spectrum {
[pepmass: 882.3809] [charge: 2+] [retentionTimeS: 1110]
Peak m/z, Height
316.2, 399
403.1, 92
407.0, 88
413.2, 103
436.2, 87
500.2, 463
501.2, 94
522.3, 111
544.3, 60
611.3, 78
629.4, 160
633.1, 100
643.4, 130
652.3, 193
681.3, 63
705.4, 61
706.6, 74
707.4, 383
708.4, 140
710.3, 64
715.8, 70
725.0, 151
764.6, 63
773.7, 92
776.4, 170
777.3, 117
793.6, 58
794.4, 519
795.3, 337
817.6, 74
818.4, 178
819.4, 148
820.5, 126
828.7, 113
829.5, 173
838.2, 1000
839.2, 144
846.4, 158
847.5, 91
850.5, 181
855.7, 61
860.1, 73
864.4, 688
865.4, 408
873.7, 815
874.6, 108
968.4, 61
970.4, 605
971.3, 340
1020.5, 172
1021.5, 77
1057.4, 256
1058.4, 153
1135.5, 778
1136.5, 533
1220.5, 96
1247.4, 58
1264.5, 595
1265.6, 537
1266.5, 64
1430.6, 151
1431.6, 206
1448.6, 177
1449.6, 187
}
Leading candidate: YSRHYSPEDEPSPEA (99%)
Mods: none | Formula: C76H106N20O29 | Measured neutral mass: 1762.747 Da | Cleavage: one end was not made by the enzyme | Order taken from the database: Y1-H4, P7-E8, P13-A15
Peak identities:
  316.2 y3
  403.1 y4
  500.2 y5
  629.4 y6
  970.4 y9
  1057.4 y10
  1220.5 y11
  544.3 b4
  707.4 b5
  794.4 b6
  1020.5 b8
  1135.5 b9
  1264.5 b10
  681.3 b11(2+)
  1448.6 b12
  725.0 b12(2+)
  611.3 y6-H2O
  776.4 b6-H2O
  1247.4 b10-NH3
  1430.6 b12-H2O
  1431.6 b12-NH3
  715.8 b12-H2O(2+)
  873.7 precursor-H2O(2+)
  501.2 y5+i
  708.4 b5+i
  795.3 b6+i
  971.3 y9+i
  1021.5 b8+i
  1058.4 y10+i
  1136.5 b9+i
  1265.6 b10+i
  1449.6 b12+i

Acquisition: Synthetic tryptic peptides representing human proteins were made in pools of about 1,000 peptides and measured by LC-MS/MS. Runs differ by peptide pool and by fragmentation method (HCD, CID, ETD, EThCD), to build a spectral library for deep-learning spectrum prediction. Sample conditions: run type: standard; material: synthetic tryptic peptide pool. Acquisition: CID on Orbitrap Fusion ETD. Low-resolution MS/MS; allow 0.5 m/z on fragment masses. Sample: chemically synthesised peptides.